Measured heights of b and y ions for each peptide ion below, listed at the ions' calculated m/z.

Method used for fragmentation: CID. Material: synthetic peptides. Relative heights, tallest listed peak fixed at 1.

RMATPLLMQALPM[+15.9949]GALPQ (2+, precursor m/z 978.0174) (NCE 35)
1226.675:1.00 b(11)
729.360:0.83 y(7)
1711.906:0.70 b(16)
856.456:0.56 b(16)^2+
842.444:0.19 y(8)
914.495:0.18 b(8)
1042.554:0.15 b(9)
799.914:0.14 b(15)^2+
783.455:0.14 b(7)
1113.591:0.13 b(10)
1598.822:0.13 b(15)
904.983:0.11 b(17)^2+
670.370:0.09 b(6)
1041.540:0.08 y(10)
1172.580:0.08 y(11)
913.481:0.06 y(9)
460.234:0.06 b(4)
1495.801:0.05 y(14)
357.213:0.05 y(3)
1470.763:0.04 b(13)
764.396:0.03 b(14)^2+
1285.664:0.03 y(12)
359.186:0.02 b(3)
557.286:0.02 b(5)
557.299:0.02 b(10)^2+
1596.849:0.02 y(15)
735.885:0.01 b(13)^2+
632.307:0.01 y(6)
1323.728:0.01 b(12)
1527.784:0.01 b(14)
613.841:0.01 b(11)^2+
485.272:0.01 y(5)
1667.886:0.01 y(16)
288.149:0.01 b(2)
428.250:0.01 y(4)
662.367:0.01 b(12)^2+
1808.958:0.01 b(17)
1398.748:0.01 y(13)

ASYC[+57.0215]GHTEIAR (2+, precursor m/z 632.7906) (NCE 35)
553.756:1.00 y(9)^2+
783.411:0.64 y(7)
589.330:0.40 y(5)
472.224:0.39 y(8)^2+
597.272:0.32 y(10)^2+
943.441:0.29 y(8)
726.389:0.22 y(6)
676.251:0.18 b(6)
488.283:0.16 y(4)
359.240:0.15 y(3)
906.341:0.11 b(8)
777.298:0.08 b(7)
1090.462:0.08 b(10)
1019.425:0.07 b(9)
246.156:0.07 y(2)
1106.505:0.05 y(9)
363.698:0.05 y(6)^2+
482.170:0.03 b(4)
392.209:0.02 y(7)^2+
539.192:0.02 b(5)
322.140:0.02 b(3)
510.216:0.01 b(9)^2+
389.153:0.01 b(7)^2+
295.169:0.01 y(5)^2+

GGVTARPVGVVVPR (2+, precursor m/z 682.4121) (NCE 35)
822.520:1.00 y(8)
1092.652:0.53 b(12)
993.584:0.21 b(11)
542.305:0.21 b(6)
272.172:0.15 y(2)
894.516:0.13 b(10)
626.398:0.10 y(6)
525.333:0.07 y(10)^2+
447.761:0.07 b(10)^2+
497.296:0.07 b(11)^2+
1189.705:0.06 b(13)
470.309:0.06 y(4)
371.240:0.05 y(3)
653.901:0.04 y(13)^2+
795.447:0.04 b(9)
569.377:0.03 y(5)
315.166:0.03 b(4)
386.203:0.03 b(5)
411.763:0.03 y(8)^2+
725.467:0.03 y(7)
625.391:0.03 y(12)^2+
738.426:0.02 b(8)
639.357:0.01 b(7)
398.227:0.01 b(9)^2+
1049.658:0.01 y(10)
214.119:0.01 b(3)
978.621:0.01 y(9)
1150.705:0.01 y(11)
363.237:0.01 y(7)^2+
320.182:0.01 b(7)^2+
1249.774:0.01 y(12)

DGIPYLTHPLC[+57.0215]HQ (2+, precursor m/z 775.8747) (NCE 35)
633.308:1.00 y(10)^2+
654.303:0.16 y(5)
718.361:0.15 y(12)^2+
1265.609:0.12 y(10)
892.409:0.10 y(7)
897.446:0.07 b(8)
1005.493:0.05 y(8)
791.362:0.05 y(6)
702.840:0.05 b(12)^2+
689.850:0.03 y(11)^2+
546.256:0.02 b(5)
1267.614:0.02 b(11)
444.166:0.02 y(3)
659.340:0.02 b(6)
1168.557:0.02 y(9)
1404.673:0.02 b(12)
1107.583:0.01 b(10)
503.250:0.01 y(8)^2+
584.782:0.01 y(9)^2+
760.388:0.01 b(7)
284.135:0.01 y(2)
557.250:0.01 y(4)
286.140:0.01 b(3)
383.193:0.01 b(4)
994.499:0.01 b(9)
554.295:0.01 b(10)^2+
396.185:0.01 y(6)^2+
449.227:0.01 b(8)^2+

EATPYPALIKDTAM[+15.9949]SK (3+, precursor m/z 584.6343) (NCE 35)
725.884:1.00 y(13)^2+
595.826:0.28 y(11)^2+
511.781:0.14 y(9)^2+
776.408:0.13 y(14)^2+
677.358:0.08 y(12)^2+
398.697:0.02 y(7)^2+
302.135:0.02 b(3)
455.239:0.01 y(8)^2+
381.180:0.01 y(3)
452.217:0.01 y(4)
668.292:0.01 y(6)
201.087:0.01 b(2)
811.927:0.01 y(15)^2+
553.265:0.01 y(5)
803.395:0.01 b(15)^2+
334.650:0.01 y(6)^2+
659.304:0.01 b(6)
234.145:0.01 y(2)
730.341:0.01 b(7)
1190.645:0.01 y(11)
686.361:0.01 b(13)^2+
191.094:0.01 y(3)^2+
909.471:0.01 y(8)
796.387:0.01 y(7)
650.843:0.01 b(12)^2+
277.136:0.01 y(5)^2+

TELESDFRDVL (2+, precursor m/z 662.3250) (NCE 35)
596.778:1.00 b(10)^2+
1093.480:0.25 b(9)
1093.552:0.25 y(9)
547.243:0.22 b(9)^2+
547.280:0.22 y(9)^2+
851.426:0.13 y(7)
231.098:0.10 b(2)
231.170:0.10 y(2)
980.468:0.08 y(8)
473.224:0.07 b(4)
764.394:0.06 y(6)
649.367:0.05 y(5)
502.298:0.05 y(4)
1192.548:0.05 b(10)
344.182:0.04 b(3)
560.256:0.03 b(5)
822.352:0.03 b(7)
978.453:0.03 b(8)
675.283:0.02 b(6)
489.730:0.01 b(8)^2+
490.738:0.01 y(8)^2+
346.197:0.01 y(3)
1222.595:0.01 y(10)
325.187:0.01 y(5)^2+

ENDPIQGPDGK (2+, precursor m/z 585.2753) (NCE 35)
473.235:1.00 y(5)
926.458:0.10 y(9)
697.315:0.09 b(6)
463.733:0.08 y(9)^2+
416.214:0.08 y(4)
244.093:0.05 b(2)
204.134:0.04 y(2)
966.416:0.03 b(9)
520.754:0.02 y(10)^2+
754.337:0.01 b(7)
456.173:0.01 b(4)
319.161:0.01 y(3)
359.120:0.01 b(3)
1023.438:0.01 b(10)
811.431:0.01 y(8)
1040.501:0.01 y(10)
301.151:0.01 y(6)^2+
357.693:0.01 y(7)^2+
851.389:0.01 b(8)
237.121:0.01 y(5)^2+

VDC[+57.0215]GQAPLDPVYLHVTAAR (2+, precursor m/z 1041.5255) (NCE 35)
1126.637:1.00 y(10)
1451.801:0.58 y(13)
934.478:0.21 y(17)^2+
956.414:0.21 b(9)
631.250:0.17 b(6)
654.368:0.12 y(6)
1241.664:0.12 y(11)
1522.838:0.11 y(14)
930.516:0.10 y(8)
767.452:0.08 y(7)
418.241:0.05 y(4)
1664.810:0.05 b(15)
560.213:0.04 b(5)
726.404:0.04 y(13)^2+
517.309:0.04 y(5)
841.387:0.04 b(8)
761.922:0.03 y(14)^2+
1565.742:0.03 b(14)
1428.683:0.03 b(13)
1152.535:0.03 b(11)
854.462:0.03 y(16)^2+
1315.599:0.02 b(12)
515.296:0.02 y(9)^2+
1354.748:0.02 y(12)
1907.932:0.02 b(18)
991.991:0.01 y(18)^2+
1836.895:0.01 b(17)
1029.584:0.01 y(9)
1053.467:0.01 b(10)
563.822:0.01 y(10)^2+
728.303:0.01 b(7)
621.336:0.01 y(11)^2+
375.133:0.01 b(3)
1707.918:0.01 y(16)
317.193:0.01 y(3)
432.155:0.01 b(4)
1765.858:0.01 b(16)
1650.896:0.01 y(15)
883.433:0.01 b(16)^2+
832.909:0.01 b(15)^2+
783.375:0.01 b(14)^2+

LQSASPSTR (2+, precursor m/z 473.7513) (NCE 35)
705.353:1.00 y(7)
242.150:0.36 b(2)
547.283:0.15 y(5)
460.251:0.13 y(4)
618.321:0.12 y(6)
329.182:0.09 b(3)
400.219:0.08 b(4)
417.209:0.07 y(8)^2+
487.251:0.05 b(5)
175.119:0.04 y(1)
772.384:0.04 b(8)
671.336:0.03 b(7)
274.145:0.02 y(5)^2+
363.199:0.02 y(3)
276.167:0.01 y(2)
833.411:0.01 y(8)

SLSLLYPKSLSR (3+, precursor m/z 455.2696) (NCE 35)
582.343:1.00 y(10)^2+
201.123:0.18 b(2)
425.743:0.10 y(7)^2+
482.285:0.10 y(8)^2+
538.827:0.08 y(9)^2+
344.211:0.02 y(6)^2+
288.155:0.02 b(3)
514.324:0.01 b(5)
462.267:0.01 y(4)
638.885:0.01 y(11)^2+
401.239:0.01 b(4)
551.829:0.01 b(10)^2+
687.415:0.01 y(6)
595.345:0.01 b(11)^2+
262.151:0.01 y(2)
495.287:0.01 b(9)^2+
677.387:0.01 b(6)
175.119:0.01 y(1)
295.685:0.01 y(5)^2+
231.637:0.01 y(4)^2+
375.235:0.01 y(3)
774.440:0.01 b(7)
989.567:0.01 b(9)
451.771:0.01 b(8)^2+
963.562:0.01 y(8)

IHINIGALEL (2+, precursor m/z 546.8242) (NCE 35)
481.277:1.00 b(9)^2+
832.504:0.27 b(8)
719.420:0.19 b(7)
416.756:0.16 b(8)^2+
961.547:0.16 b(9)
591.361:0.14 b(5)
502.287:0.13 y(5)
261.145:0.08 y(2)
374.229:0.08 y(3)
478.277:0.06 b(4)
615.371:0.04 y(6)
490.282:0.03 y(9)^2+
648.383:0.03 b(6)
445.266:0.03 y(4)
364.234:0.03 b(3)
729.414:0.02 y(7)
251.150:0.01 b(2)
360.214:0.01 b(7)^2+
842.498:0.01 y(8)
979.557:0.01 y(9)
296.184:0.01 b(5)^2+

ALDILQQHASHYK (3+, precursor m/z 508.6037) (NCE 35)
612.828:1.00 y(10)^2+
556.286:0.89 y(9)^2+
185.128:0.35 b(2)
499.744:0.31 y(8)^2+
300.155:0.26 b(3)
726.883:0.18 y(12)^2+
413.239:0.14 b(4)
447.235:0.09 y(3)
526.324:0.08 b(5)
435.714:0.07 y(7)^2+
605.304:0.03 y(5)
654.382:0.03 b(6)
607.817:0.03 b(11)^2+
310.176:0.02 y(2)
371.685:0.02 y(6)^2+
460.253:0.02 b(8)^2+
689.349:0.01 b(12)^2+
534.267:0.01 y(4)
742.363:0.01 y(6)
870.422:0.01 y(7)
539.288:0.01 b(10)^2+
495.772:0.01 b(9)^2+
782.441:0.01 b(7)
998.480:0.01 y(8)
919.500:0.01 b(8)
1111.564:0.01 y(9)
147.113:0.01 y(1)
267.637:0.01 y(4)^2+
303.156:0.01 y(5)^2+
224.121:0.01 y(3)^2+
990.537:0.01 b(9)

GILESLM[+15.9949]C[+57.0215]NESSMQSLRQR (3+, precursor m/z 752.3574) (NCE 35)
821.858:1.00 y(13)^2+
986.438:0.92 y(16)^2+
878.400:0.39 y(14)^2+
787.453:0.32 y(6)
613.356:0.17 b(6)
920.422:0.12 b(8)
1092.558:0.09 y(9)
918.494:0.09 y(7)
500.271:0.08 b(5)
976.947:0.07 b(17)^2+
413.239:0.07 b(4)
1005.526:0.07 y(8)
668.325:0.06 y(11)^2+
284.197:0.05 b(3)
659.395:0.05 y(5)
572.363:0.05 y(4)
459.279:0.04 y(3)
330.201:0.03 y(5)^2+
611.304:0.03 y(10)^2+
303.178:0.03 y(2)
503.267:0.03 y(8)^2+
1099.522:0.03 y(18)^2+
394.230:0.02 y(6)^2+
1337.571:0.02 b(12)
760.391:0.02 b(7)
1163.507:0.02 b(10)
230.143:0.01 y(3)^2+
1250.539:0.01 b(11)
1842.826:0.01 y(15)
1335.643:0.01 y(11)

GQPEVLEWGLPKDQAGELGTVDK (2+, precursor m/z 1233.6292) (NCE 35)
1357.696:1.00 y(13)
1141.089:0.95 y(21)^2+
1527.801:0.43 y(15)
1109.563:0.32 b(10)
1713.881:0.28 y(16)
1132.548:0.19 y(11)
1449.737:0.18 b(13)
939.457:0.14 b(8)
1017.521:0.14 y(10)
1160.576:0.13 b(22)^2+
1470.780:0.12 y(14)
996.479:0.10 b(9)
978.507:0.10 y(18)^2+
1834.897:0.10 b(17)
818.425:0.09 y(8)
1028.042:0.09 y(19)^2+
632.361:0.09 y(6)
1092.563:0.08 y(20)^2+
753.378:0.08 b(7)
921.965:0.07 y(17)^2+
1842.923:0.07 y(17)
889.463:0.07 y(9)
519.277:0.06 y(5)
1956.007:0.06 y(18)
1947.981:0.06 b(18)
1648.833:0.05 b(15)
624.335:0.05 b(6)
1206.615:0.05 b(11)
1577.796:0.05 b(14)
857.444:0.04 y(16)^2+
1053.529:0.04 b(20)^2+
462.256:0.03 y(4)
511.251:0.03 b(5)
761.404:0.02 y(7)
1260.643:0.02 y(12)
974.494:0.02 b(18)^2+
853.431:0.02 b(16)^2+
1705.854:0.02 b(16)
679.352:0.01 y(13)^2+
917.952:0.01 b(17)^2+
764.404:0.01 y(15)^2+
725.372:0.01 b(13)^2+
412.183:0.01 b(4)
789.402:0.01 b(14)^2+
361.208:0.01 y(3)
1103.063:0.01 b(21)^2+
1334.710:0.01 b(12)